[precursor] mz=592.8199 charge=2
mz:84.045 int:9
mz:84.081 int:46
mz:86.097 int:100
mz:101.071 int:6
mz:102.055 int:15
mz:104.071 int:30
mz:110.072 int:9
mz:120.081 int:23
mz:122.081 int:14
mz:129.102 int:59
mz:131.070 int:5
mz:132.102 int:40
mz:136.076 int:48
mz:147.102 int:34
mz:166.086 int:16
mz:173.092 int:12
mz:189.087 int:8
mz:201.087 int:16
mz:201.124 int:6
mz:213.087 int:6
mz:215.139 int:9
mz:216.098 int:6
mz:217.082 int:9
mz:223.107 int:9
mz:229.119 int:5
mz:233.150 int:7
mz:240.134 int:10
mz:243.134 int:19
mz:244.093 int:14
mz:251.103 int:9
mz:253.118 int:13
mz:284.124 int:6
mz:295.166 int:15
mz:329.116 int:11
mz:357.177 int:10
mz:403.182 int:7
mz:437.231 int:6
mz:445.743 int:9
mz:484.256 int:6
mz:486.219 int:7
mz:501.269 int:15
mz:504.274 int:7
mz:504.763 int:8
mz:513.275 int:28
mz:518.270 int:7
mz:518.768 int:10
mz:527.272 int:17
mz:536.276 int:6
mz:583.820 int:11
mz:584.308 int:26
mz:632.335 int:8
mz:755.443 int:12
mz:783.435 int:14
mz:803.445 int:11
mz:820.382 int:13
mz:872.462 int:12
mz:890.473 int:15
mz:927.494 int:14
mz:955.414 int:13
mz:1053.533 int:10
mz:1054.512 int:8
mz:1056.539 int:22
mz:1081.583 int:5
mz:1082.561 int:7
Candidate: KEFREISYL
Confidence in the match: 99%
Molecular formula: C55H85N13O16 | Monoisotopic mass: 1183.6237 Da | Error: +1.3 ppm | Intensity explained: 52% | Backbone bonds with an ion: 5 of 8 | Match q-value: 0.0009 | Protein: Poly [ADP-ribose] polymerase 1 (PARP1, P09874) | Location: 337-345 | Species: Homo sapiens | Measured neutral mass: 1183.625 Da
Marked peaks: 84.05 = imm E-H2O; 84.08 = imm K-NH3; 86.10 = imm L/I; 102.06 = imm E; 120.08 = imm F; 132.10 = y1; 136.08 = imm Y; 201.12 = int. IS; 215.14 = int. EI-CO; 223.11 = int. SY-CO; 240.13 = b2-H2O; 243.13 = int. EI; 251.10 = int. SY; 295.17 = y2; 437.23 = b7-NH3^2; 445.74 = b7^2; 518.27 = b8-H2O^2; 527.27 = b8^2; 583.82 = parent-H2O^2; 584.31 = parent-NH3^2; 803.45 = b6; 872.46 = b7-H2O; 890.47 = b7; 927.49 = y7; 1053.53 = b8; 1056.54 = y8

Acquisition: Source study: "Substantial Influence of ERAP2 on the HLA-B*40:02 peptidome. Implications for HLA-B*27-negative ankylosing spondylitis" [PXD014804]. The sample is from Homo sapiens. Recorded for this sample: strain: HMy2.C1R transfected with HLA-B*40:02; material: B lymphoblastoid cells; extract: HLA class I-bound peptides (W6/32 immunoaffinity, acid elution). The peptides were measured without protease digestion. Which instrument and fragmentation? Q Exactive and HCD.